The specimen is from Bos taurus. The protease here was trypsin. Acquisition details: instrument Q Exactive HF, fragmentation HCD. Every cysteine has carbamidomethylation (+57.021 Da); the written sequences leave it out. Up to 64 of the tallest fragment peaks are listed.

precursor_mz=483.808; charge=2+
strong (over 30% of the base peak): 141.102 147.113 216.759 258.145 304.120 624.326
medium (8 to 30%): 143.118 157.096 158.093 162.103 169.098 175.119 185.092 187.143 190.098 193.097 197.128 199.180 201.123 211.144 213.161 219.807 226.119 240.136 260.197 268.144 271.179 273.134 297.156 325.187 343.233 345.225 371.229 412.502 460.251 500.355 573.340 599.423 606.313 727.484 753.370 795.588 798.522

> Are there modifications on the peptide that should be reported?
No modification to report.

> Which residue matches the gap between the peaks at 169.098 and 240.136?
Taking the difference yields 71.038, in agreement with alanine (A), residue mass 71.037.

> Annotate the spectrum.
141.102: a(2)
158.093: y(1)-17
169.098: b(2)
175.119: y(1)
240.136: b(3)
271.179: y(2)-17
297.156: internal PAQ
500.355: y(4)
599.423: y(5)
727.484: y(6)
798.522: y(7)

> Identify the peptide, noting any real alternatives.
APAQVIVLR
Certainty: secure